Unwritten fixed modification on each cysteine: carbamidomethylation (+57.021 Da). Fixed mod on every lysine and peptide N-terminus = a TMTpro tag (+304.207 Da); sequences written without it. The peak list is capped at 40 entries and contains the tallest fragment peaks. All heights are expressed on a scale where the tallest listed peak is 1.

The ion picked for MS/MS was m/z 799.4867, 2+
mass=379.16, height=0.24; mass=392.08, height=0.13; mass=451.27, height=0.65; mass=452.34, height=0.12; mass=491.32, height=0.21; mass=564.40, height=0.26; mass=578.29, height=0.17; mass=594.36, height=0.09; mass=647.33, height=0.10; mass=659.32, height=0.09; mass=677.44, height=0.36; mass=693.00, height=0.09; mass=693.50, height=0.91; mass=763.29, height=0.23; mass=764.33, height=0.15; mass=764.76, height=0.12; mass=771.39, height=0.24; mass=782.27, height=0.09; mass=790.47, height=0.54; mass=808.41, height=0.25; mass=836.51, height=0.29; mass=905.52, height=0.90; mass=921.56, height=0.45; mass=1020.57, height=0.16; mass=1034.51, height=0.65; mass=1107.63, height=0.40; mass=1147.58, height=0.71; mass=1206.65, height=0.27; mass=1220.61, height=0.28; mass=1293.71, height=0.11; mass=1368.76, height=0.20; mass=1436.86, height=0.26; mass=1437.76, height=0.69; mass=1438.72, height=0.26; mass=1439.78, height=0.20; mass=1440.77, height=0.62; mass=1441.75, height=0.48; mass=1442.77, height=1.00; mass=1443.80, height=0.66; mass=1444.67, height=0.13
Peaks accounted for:
mz,ion
451.27,y1
564.40,y2
693.50,y3
808.41,y4
921.56,y5
1020.57,y6
1107.63,y7
1206.65,y8
392.08,b1
491.32,b2
578.29,b3
677.44,b4
905.52,b6
1034.51,b7
1147.58,b8
659.32,b4-H2O
452.34,y1 isotope
Proposed sequence: SVSVLDEIK
Certainty: very high, 99%
Alternative assignments: none
Calculated mass: 1596.9584 Da
Bonds covered: 8 of 8
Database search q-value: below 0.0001
Source protein: Various polyols ABC transporter, ATP-binding component (KY5_6184, A0A291QHY3)
Protein positions: 113-121
Species: Streptomyces formicae
Observed mass: 1596.959 Da

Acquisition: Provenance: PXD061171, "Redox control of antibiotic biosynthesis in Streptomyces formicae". The sample was taken from Streptomyces formicae. Experimental condition: material: whole-cell biomass; medium: SFM agar; time: 5 days growth. For digestion, trypsin was used. Spectra from Orbitrap Eclipse, fragmentation method CID. Fragments were measured at unit resolution, so match them within 0.5 m/z.